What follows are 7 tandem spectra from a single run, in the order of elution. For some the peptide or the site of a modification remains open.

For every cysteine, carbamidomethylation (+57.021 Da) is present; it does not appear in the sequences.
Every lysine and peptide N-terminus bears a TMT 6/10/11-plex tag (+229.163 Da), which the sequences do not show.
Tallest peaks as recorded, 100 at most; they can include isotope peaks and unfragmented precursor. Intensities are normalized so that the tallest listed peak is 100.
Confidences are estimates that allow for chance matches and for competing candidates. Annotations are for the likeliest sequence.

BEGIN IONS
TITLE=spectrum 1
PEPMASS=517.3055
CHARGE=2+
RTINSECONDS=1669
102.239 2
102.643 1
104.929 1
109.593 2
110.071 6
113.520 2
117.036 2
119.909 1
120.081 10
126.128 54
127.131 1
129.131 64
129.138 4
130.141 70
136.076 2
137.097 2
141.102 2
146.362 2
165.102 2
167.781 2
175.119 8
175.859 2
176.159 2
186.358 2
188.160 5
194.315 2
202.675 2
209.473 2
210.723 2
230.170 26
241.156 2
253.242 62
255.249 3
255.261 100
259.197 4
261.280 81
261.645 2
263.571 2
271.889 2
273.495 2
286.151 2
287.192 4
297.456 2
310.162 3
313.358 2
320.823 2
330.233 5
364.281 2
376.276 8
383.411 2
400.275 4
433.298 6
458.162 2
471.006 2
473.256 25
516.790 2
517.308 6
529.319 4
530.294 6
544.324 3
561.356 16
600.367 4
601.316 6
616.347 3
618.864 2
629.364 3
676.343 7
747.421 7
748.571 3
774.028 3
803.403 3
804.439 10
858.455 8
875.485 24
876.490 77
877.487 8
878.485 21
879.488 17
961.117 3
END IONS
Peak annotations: none
Peptide candidates: none found

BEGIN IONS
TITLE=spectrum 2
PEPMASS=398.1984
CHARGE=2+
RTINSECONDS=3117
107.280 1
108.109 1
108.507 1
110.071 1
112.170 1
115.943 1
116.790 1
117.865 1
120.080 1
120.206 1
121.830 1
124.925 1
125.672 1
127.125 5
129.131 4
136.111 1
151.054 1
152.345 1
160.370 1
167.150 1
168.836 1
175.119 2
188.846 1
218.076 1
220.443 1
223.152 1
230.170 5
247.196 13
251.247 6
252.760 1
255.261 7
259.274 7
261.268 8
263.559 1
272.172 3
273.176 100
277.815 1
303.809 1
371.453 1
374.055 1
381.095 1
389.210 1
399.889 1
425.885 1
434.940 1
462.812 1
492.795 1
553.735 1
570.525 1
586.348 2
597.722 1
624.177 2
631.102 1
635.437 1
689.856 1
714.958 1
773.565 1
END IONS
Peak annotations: none
Peptide candidates: not identified

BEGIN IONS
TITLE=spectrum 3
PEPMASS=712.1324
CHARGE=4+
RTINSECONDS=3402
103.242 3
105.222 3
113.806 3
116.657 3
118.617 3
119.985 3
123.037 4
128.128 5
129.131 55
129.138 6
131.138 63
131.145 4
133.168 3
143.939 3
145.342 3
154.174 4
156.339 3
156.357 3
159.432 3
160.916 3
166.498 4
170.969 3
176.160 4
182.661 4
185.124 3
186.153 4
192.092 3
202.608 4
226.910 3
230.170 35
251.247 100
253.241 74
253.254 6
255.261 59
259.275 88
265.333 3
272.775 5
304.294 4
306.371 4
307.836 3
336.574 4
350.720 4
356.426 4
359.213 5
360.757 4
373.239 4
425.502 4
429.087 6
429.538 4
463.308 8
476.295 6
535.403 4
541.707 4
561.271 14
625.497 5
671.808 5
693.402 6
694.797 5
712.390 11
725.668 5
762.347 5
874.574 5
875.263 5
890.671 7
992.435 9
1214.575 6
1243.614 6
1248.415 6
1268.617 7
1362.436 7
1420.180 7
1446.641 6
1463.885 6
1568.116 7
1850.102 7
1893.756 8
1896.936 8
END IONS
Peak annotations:
128.128  reporter
129.131  reporter
129.138  reporter
131.138  reporter
131.145  reporter
230.170  tag ion
359.213  b1
463.308  y2
561.271  b3
693.402  y4
762.347  b5
992.435  b7
Peptide candidates: {"ESDSNTESKEETKTESK": "85%", "something unlisted": "15%"}

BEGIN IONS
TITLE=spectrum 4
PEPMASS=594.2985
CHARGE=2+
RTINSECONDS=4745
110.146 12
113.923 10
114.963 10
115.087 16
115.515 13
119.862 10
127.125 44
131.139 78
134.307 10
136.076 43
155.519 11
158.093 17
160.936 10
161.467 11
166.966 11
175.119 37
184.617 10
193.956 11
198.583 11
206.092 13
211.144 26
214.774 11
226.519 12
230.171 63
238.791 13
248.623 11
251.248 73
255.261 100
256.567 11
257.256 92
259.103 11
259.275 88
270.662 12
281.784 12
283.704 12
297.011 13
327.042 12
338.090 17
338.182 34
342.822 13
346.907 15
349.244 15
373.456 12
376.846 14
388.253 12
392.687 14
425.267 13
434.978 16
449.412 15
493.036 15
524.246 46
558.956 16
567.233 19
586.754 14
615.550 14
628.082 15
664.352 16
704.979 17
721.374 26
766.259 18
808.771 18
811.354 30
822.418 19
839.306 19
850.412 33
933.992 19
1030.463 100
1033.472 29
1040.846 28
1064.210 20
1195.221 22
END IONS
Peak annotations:
127.125  reporter
131.139  reporter
136.076  Imm-Y
158.093  y1-NH3
175.119  y1
230.171  tag ion
338.182  y2
349.244  a1
524.246  y4
664.352  b4
721.374  b5
811.354  y7
822.418  a6
850.412  b6
Peptide candidates: {"FTADGEYR": "65%", "something unlisted": "35%"}

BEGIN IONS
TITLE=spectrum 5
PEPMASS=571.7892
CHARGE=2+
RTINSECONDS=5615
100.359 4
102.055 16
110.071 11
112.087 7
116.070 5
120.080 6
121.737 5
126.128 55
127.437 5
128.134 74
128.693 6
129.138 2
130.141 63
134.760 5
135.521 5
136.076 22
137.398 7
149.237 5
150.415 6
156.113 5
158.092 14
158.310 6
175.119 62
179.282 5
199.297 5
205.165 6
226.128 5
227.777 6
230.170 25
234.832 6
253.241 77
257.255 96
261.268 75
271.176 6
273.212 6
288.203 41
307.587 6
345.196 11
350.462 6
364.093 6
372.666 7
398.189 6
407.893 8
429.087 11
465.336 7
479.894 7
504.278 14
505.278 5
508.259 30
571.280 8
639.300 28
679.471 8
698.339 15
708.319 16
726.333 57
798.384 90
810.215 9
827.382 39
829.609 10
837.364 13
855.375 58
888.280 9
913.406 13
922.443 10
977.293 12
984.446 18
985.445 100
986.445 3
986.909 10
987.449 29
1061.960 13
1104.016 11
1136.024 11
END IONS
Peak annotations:
102.055  Imm-E
112.087  Imm-R-NH3
126.128  reporter
128.134  reporter
129.138  reporter
130.141  reporter
136.076  Imm-Y
158.092  y1-NH3
175.119  y1
230.170  tag ion
271.176  y2-NH3
288.203  y2
345.196  b1
504.278  y4
505.278  y4 M+1
508.259  b2
639.300  b3
698.339  a4
708.319  b4-H2O
726.333  b4
798.384  y6
827.382  a5
837.364  b5-H2O
855.375  b5
Peptide candidates: {"DYMSEIR": "90%"}

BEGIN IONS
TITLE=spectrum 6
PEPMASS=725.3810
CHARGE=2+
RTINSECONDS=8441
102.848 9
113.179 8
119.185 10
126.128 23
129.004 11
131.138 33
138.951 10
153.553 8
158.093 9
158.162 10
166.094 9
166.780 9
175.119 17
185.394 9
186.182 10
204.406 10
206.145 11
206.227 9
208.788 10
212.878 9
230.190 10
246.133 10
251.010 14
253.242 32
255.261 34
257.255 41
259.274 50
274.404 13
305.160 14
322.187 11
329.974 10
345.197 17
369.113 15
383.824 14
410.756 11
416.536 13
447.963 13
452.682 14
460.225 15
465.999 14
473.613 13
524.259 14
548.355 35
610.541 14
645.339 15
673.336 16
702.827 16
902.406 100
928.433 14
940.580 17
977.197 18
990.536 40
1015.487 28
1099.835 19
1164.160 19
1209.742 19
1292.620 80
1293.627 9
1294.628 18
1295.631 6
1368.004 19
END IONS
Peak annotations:
126.128  reporter
131.138  reporter
158.093  y1-NH3
175.119  y1
305.160  y2-NH3
322.187  y2
345.197  b1
460.225  b2
548.355  y4
645.339  a5
673.336  b5
902.406  b7
990.536  y9
1015.487  b8
Peptide candidates: {"DDGGVNDLIFR": "95%"}

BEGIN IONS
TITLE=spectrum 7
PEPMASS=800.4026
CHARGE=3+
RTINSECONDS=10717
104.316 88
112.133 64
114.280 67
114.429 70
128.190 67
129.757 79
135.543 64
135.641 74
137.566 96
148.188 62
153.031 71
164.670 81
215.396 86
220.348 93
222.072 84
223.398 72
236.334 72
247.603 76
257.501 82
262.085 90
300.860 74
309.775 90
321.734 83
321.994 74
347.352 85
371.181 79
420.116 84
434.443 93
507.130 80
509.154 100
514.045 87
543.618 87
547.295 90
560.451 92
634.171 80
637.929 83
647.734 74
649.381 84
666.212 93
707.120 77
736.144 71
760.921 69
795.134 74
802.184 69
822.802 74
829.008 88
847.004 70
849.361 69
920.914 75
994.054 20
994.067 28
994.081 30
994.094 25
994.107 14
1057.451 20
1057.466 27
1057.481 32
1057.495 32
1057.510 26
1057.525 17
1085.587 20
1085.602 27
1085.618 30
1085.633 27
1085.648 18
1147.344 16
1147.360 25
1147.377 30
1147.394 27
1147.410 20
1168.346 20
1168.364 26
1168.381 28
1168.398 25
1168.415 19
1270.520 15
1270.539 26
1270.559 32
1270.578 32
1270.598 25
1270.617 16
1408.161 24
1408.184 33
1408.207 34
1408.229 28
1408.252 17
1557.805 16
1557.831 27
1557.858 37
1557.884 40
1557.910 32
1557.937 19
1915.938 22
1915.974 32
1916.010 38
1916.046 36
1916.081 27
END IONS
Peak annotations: none
Peptide candidates: no confident match

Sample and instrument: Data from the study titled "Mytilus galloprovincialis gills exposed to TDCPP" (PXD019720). Material from Mytilus galloprovincialis was analysed. Experimental condition: run type: fraction series; material: gills; mixed conditions: control, solvent control (acetone) and TDCPP 10 µg/L at 7 and 28 days; extract: high pH reversed-phase peptide fraction; fraction: fraction 2. Digestion protease: trypsin. Mass spectrometer used: LTQ Orbitrap Elite.